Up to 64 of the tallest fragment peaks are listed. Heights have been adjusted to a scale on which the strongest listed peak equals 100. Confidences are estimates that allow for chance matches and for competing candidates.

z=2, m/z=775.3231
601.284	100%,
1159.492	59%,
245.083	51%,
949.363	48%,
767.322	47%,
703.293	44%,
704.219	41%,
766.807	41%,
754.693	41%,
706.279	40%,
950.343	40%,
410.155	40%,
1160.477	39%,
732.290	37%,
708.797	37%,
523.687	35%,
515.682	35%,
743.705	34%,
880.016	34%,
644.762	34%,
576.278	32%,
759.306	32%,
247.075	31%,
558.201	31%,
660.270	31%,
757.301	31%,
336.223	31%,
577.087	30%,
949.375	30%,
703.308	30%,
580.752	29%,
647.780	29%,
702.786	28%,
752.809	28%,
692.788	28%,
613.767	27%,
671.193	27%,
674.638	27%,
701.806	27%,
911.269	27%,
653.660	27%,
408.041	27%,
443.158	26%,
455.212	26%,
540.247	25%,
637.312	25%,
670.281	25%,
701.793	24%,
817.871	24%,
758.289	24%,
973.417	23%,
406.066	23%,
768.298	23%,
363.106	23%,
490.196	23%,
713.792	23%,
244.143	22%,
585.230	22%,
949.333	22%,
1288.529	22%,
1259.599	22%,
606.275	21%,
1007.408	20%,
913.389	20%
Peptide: MDDKSENEPIENE
Chance of being right: 0.99
Alternatives: none close
PTMs: none; Elemental formula: C61H96N16O29S; Error: +4.3 ppm; Intensity explained: 23%; Bond coverage: 8 of 12; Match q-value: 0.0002; Protein match: Succinate--CoA ligase [GDP-forming] subunit beta, mitochondrial (Suclg2, Q9Z2I8); Protein positions: 277-289; Taxon: Mus musculus; Measured neutral mass: 1548.632 Da; Order taken from the database: M1-D2, D3-K4, N7-E8, P9-I10
Annotation: 247.08 b2, 490.20 b4, 601.28 y5, 644.76 b11++, 692.79 b12-H2O++, 701.79 b12++, 706.28 b6, 766.81 parent-NH3++, 949.36 b8, 973.42 y8, 1159.49 b10, 1288.53 b11

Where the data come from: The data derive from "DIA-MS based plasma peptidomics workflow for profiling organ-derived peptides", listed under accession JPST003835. In terms of species, the sample is from Mus musculus. The peptides were not produced by a protease digestion step. Instrument used: timsTOF HT.